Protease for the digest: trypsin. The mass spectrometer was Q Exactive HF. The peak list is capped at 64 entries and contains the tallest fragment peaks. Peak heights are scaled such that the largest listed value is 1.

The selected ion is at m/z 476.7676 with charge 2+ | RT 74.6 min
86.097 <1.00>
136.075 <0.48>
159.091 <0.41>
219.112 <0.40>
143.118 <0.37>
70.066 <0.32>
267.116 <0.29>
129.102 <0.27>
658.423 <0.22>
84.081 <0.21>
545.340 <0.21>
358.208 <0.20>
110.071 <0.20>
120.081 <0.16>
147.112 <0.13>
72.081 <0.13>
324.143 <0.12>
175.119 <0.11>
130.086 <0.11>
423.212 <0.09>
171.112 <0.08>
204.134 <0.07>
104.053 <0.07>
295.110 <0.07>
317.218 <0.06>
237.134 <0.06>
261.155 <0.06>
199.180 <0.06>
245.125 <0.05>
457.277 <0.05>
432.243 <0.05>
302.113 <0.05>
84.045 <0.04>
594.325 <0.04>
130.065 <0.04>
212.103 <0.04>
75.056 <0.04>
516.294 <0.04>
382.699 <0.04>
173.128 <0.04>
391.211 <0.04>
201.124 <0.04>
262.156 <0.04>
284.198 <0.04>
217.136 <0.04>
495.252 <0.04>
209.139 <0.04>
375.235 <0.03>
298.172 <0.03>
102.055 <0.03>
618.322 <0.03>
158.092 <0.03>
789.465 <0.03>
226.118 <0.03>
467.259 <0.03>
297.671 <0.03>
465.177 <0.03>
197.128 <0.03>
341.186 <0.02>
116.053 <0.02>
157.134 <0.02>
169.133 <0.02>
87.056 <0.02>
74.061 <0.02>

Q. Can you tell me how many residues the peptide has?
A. A total of 8 residues.

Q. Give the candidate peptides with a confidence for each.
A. YMIGLISR (near certain)

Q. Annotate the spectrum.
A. immonium L/I = 86.097 | immonium M = 104.053 | immonium Y = 136.075 | y1-NH3 = 158.092 | y1 = 175.119 | y2-NH3 = 245.125 | a2 = 267.116 | IGL internal = 284.198 | b2 = 295.110 | y3-NH3 = 358.208 | y3 = 375.235 | y5 = 545.340 | y6 = 658.423 | y7 = 789.465

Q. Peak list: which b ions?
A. b2.

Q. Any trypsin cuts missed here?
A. There are none.